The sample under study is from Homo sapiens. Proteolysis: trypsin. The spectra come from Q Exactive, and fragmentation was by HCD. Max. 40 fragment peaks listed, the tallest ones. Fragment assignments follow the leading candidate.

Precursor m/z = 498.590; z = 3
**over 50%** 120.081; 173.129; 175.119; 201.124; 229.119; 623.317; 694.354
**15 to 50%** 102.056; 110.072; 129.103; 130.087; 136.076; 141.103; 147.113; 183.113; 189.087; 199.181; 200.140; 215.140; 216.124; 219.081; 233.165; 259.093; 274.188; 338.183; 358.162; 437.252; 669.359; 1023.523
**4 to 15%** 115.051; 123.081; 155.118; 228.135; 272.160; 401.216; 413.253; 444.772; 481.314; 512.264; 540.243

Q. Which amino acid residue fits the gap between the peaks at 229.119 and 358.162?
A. The difference is 129.043, which corresponds to glutamate (E), residue mass 129.043.

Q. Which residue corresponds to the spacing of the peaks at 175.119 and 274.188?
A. Taking the difference yields 99.069, in agreement with valine (V), residue mass 99.068.

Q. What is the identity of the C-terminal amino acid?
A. Arginine [R].

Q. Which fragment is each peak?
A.
102.056 → immonium E
136.076 → immonium Y
175.119 → y1
201.124 → a2
229.119 → b2
259.093 → int(EE)
274.188 → y2
358.162 → b3
401.216 → int(SK[+114.0429]A)
437.252 → y3
512.264 → y8^2+
623.317 → y5
694.354 → y6
1023.523 → y8

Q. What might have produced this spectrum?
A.
  VEEISK[+114.0429]AGEYVR - very high, 99%

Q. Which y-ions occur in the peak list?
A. y1, y2, y3, y5, y6 and y8.